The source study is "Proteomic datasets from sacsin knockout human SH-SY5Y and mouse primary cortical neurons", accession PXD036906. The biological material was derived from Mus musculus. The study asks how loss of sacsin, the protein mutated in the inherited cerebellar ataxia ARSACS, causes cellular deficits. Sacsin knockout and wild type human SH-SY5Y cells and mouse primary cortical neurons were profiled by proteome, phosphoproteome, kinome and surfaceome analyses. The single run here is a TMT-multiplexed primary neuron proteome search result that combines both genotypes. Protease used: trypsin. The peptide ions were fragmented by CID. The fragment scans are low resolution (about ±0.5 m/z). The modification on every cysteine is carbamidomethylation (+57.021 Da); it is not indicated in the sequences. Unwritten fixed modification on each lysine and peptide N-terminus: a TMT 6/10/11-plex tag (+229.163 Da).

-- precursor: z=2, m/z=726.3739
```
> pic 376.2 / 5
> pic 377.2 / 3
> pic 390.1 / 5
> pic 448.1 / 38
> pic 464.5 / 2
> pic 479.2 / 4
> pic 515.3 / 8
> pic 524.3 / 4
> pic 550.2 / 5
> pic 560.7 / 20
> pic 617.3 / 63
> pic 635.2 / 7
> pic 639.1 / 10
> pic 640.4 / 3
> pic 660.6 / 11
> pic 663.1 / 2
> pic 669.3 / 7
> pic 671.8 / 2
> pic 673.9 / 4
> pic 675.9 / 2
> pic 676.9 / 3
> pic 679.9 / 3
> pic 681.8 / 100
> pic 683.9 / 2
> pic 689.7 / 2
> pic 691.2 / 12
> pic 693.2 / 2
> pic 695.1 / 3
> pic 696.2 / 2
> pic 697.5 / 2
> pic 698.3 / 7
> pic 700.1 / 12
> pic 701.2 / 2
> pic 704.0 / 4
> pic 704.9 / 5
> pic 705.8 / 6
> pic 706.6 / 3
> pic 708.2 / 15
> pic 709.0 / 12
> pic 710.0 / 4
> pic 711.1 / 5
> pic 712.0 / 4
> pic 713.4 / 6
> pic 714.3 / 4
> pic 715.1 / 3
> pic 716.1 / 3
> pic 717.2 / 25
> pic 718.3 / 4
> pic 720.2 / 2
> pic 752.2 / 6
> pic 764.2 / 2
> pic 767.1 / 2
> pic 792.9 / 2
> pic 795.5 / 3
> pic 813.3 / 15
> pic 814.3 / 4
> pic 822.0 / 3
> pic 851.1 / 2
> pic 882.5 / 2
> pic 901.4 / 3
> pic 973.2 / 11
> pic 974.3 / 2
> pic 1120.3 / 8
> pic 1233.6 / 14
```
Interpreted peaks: 479.2: y4 | 639.1: y5 | 752.2: y6 | 700.1: b4 | 813.3: b5 | 973.2: b6 | 1120.3: b7 | 1233.6: b8 | 717.2: precursor-18^2+ | 701.2: b4 isotope | 814.3: b5 isotope | 974.3: b6 isotope
Interpretation: QQDVLCFLEA, secure, 99%
Mods: only the fixed ones; Elemental formula: C61[13C]4H103N14[15N]O20S; Bond coverage: 5 of 9; Cleavage: one end was not made by the enzyme